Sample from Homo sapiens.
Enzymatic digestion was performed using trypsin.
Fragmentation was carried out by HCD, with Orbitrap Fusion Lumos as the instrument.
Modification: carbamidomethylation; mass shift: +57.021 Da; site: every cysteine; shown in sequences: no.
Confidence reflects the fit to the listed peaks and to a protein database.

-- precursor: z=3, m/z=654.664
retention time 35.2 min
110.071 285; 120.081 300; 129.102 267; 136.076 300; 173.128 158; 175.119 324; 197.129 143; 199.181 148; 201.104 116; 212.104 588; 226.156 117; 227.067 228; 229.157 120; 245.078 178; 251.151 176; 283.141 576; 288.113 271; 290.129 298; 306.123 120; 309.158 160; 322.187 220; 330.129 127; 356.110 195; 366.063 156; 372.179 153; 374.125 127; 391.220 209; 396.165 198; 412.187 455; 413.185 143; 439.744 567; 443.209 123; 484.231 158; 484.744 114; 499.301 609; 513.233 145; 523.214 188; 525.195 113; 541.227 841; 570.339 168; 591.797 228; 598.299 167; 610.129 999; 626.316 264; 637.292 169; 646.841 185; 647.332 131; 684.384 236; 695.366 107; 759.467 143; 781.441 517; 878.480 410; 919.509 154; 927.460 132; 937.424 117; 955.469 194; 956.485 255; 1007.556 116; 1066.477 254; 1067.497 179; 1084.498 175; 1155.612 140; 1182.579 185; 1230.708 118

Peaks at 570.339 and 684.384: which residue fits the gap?
The spacing of 114.045 matches asparagine (N), whose residue mass is 114.043.

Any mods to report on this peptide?
No, none to report.

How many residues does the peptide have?
17 residues.

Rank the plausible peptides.
EDEIALHFEPPNAPLNR [99%]

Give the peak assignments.
110.071 -> imm(H), 120.081 -> imm(F), 175.119 -> y1+, 227.067 -> b2-H2O+, 245.078 -> b2+, 283.141 -> internal PNA, 309.158 -> internal PPN, 322.187 -> internal ALH, 356.110 -> b3-H2O+, 374.125 -> b3+, 391.220 -> y7++, 439.744 -> y8++, 499.301 -> y4+, 570.339 -> y5+, 684.384 -> y6+, 781.441 -> y7+, 878.480 -> y8+, 927.460 -> a8+, 955.469 -> b8+, 1066.477 -> b9-H2O+, 1084.498 -> b9+

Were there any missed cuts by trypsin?
Zero.

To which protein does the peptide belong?
B-cell lymphoma 6 protein (BCL6, P41182), residues 309 to 325.

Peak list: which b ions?
b2, b3, b8 and b9.

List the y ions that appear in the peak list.
y1, y4, y5, y6, y7 and y8.